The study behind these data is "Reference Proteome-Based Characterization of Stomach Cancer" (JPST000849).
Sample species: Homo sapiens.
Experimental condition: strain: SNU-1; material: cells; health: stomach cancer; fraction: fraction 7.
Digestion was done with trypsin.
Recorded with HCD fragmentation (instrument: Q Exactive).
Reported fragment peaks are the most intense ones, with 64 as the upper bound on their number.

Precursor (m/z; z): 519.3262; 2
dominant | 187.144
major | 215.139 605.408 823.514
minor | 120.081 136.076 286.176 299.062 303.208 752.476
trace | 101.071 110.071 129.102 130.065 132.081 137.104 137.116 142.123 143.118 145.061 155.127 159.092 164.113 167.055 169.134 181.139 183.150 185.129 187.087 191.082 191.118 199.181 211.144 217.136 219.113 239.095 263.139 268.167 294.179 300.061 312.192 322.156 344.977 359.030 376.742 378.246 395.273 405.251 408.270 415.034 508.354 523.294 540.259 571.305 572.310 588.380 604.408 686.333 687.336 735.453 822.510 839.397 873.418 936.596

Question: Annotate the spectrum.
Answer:
m/z 181.139: y1
m/z 395.273: y3
m/z 508.354: y4
m/z 605.408: y5
m/z 303.208: y5^2
m/z 752.476: y6
m/z 376.742: y6^2
m/z 823.514: y7
m/z 936.596: y8
m/z 215.139: b2
m/z 286.176: b3
m/z 164.113: y1-NH3
m/z 378.246: y3-NH3
m/z 588.380: y5-NH3
m/z 735.453: y6-NH3
m/z 268.167: b3-H2O
m/z 187.144: a2
m/z 183.150: internal PL-CO
m/z 185.129: internal LA
m/z 191.118: internal AF-CO
m/z 211.144: internal PL
m/z 219.113: internal AF
m/z 294.179: internal PLT-H2O
m/z 312.192: internal PLT
m/z 120.081: imm. F

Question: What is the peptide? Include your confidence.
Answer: TLAFPLTIR(+6.02)
Reliability: 99%

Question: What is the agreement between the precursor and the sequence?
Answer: The deviation from the calculated m/z of 519.3261 is +0.2 ppm.

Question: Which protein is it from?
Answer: Endothelial protein C receptor (PROCR, Q9UNN8), residues 105 to 113.

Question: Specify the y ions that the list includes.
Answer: y1, y3, y4, y5, y6, y7 and y8.